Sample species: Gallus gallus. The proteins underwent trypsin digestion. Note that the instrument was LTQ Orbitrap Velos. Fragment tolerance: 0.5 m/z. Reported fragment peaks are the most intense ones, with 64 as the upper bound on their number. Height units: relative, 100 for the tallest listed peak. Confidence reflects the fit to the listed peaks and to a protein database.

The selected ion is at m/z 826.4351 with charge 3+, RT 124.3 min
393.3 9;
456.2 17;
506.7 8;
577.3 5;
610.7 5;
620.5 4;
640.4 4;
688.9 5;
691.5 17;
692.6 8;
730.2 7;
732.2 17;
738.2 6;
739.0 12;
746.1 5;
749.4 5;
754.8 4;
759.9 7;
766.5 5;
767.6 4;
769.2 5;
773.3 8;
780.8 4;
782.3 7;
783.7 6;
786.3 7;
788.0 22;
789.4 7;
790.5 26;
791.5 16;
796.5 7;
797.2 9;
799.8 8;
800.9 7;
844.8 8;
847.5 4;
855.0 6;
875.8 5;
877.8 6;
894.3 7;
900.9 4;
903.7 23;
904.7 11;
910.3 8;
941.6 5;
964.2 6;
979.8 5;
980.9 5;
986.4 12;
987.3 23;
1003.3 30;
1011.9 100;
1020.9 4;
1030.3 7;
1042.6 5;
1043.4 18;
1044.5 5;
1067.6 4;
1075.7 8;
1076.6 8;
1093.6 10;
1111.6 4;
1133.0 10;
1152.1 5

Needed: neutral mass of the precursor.
Evaluating 3 × (m/z − 1.00728) gives 2476.283 Da.

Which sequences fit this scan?
DVLQPSSVDSQTAM(ox)VLVNAIVFK
Estimated confidence: 99%

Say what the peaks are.
y3+ = 393.3, b4+ = 456.2, y5+ = 577.3, b6+ = 640.4, y6+ = 691.5, y6+ isotope = 692.6, y14++ = 769.2, b15++ = 788.0, y7+ = 790.5, y7+ isotope = 791.5, y8+ = 903.7, y8+ isotope = 904.7, b9+ = 941.6, b19++ = 986.4, y19++ = 1011.9, b20++ = 1043.4, y20++ = 1075.7

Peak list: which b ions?
b4, b6, b9, b15, b19 and b20.